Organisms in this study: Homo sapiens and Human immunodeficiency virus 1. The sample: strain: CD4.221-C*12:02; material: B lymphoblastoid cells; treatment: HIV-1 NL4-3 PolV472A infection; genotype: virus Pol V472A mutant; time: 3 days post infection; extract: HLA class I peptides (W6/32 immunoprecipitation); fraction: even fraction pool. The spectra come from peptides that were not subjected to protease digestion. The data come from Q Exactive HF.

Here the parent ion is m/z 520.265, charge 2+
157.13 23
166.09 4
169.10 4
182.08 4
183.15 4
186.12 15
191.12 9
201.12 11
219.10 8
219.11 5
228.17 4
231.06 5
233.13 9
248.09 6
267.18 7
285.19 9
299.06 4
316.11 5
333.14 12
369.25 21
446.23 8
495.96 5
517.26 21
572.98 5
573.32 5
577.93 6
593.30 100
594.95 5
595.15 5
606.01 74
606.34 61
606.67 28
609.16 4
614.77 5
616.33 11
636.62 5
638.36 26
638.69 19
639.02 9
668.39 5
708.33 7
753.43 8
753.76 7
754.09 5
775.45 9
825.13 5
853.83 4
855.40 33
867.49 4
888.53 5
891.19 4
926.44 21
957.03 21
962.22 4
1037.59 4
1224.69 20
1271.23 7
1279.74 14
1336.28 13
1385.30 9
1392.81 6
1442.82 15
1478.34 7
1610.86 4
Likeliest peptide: IAFDPRSAY - very strong, 99%
Modified residues: none | Intensity explained: 23% | Backbone bonds with an ion: 5 of 8 | From protein: Serine/threonine-protein kinase PDIK1L (PDIK1L, Q8N165) | Position in protein: 105-113 | Precursor neutral mass: 1038.515 Da
Annotation:
157.13 23 a2
166.09 4 ?
169.10 4 ?
182.08 4 y1
183.15 4 ?
186.12 15 ?
191.12 9 ?
201.12 11 ?
219.10 8 ?
219.11 5 ?
228.17 4 ?
231.06 5 ?
233.13 9 ?
248.09 6 ?
267.18 7 ?
285.19 9 ?
299.06 4 ?
316.11 5 ?
333.14 12 ?
369.25 21 ?
446.23 8 ?
495.96 5 ?
517.26 21 ?
572.98 5 ?
573.32 5 ?
577.93 6 ?
593.30 100 y5
594.95 5 ?
595.15 5 ?
606.01 74 ?
606.34 61 ?
606.67 28 ?
609.16 4 ?
614.77 5 ?
616.33 11 ?
636.62 5 ?
638.36 26 ?
638.69 19 ?
639.02 9 ?
668.39 5 ?
708.33 7 y6
753.43 8 ?
753.76 7 ?
754.09 5 ?
775.45 9 ?
825.13 5 ?
853.83 4 ?
855.40 33 y7
867.49 4 ?
888.53 5 ?
891.19 4 ?
926.44 21 y8
957.03 21 ?
962.22 4 ?
1037.59 4 ?
1224.69 20 ?
1271.23 7 ?
1279.74 14 ?
1336.28 13 ?
1385.30 9 ?
1392.81 6 ?
1442.82 15 ?
1478.34 7 ?
1610.86 4 ?